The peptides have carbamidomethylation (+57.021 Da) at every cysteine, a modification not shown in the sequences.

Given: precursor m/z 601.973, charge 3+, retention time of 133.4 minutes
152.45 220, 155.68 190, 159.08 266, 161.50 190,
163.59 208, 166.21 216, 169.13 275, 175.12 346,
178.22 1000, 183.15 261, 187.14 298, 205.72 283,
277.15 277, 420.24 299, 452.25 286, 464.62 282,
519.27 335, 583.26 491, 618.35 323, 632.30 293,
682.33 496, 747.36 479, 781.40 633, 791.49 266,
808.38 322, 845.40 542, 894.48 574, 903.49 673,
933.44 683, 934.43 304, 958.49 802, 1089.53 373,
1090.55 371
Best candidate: SATIYNPVIYVFM[Oxidation]NR (99%)
Chemical formula: C83H126N20O23S
Theoretical neutral mass: 1802.9025 Da
Matched intensity: 41%
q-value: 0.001
Ions assigned:
152.45 220 = unknown, 155.68 190 = unknown, 159.08 266 = b2, 161.50 190 = unknown,
163.59 208 = unknown, 166.21 216 = unknown, 169.13 275 = unknown, 175.12 346 = y1,
178.22 1000 = unknown, 183.15 261 = unknown, 187.14 298 = unknown, 205.72 283 = unknown,
277.15 277 = unknown, 420.24 299 = unknown, 452.25 286 = unknown, 464.62 282 = unknown,
519.27 335 = y4-CH4SO, 583.26 491 = y4, 618.35 323 = unknown, 632.30 293 = b6-H2O,
682.33 496 = y5, 747.36 479 = b7, 781.40 633 = y6-CH4SO, 791.49 266 = unknown,
808.38 322 = unknown, 845.40 542 = y6, 894.48 574 = y7-CH4SO, 903.49 673 = unknown,
933.44 683 = unknown, 934.43 304 = unknown, 958.49 802 = y7, 1089.53 373 = unknown,
1090.55 371 = unknown

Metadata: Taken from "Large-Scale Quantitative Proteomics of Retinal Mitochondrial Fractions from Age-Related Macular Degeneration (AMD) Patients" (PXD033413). The sample was obtained from Homo sapiens. Sample conditions: material: retinal pigment epithelium, organelle-enriched fraction; clinical group: early AMD (Minnesota Grading System stage 2). Peptides were generated by digestion with trypsin. Recorded on Orbitrap Fusion Lumos.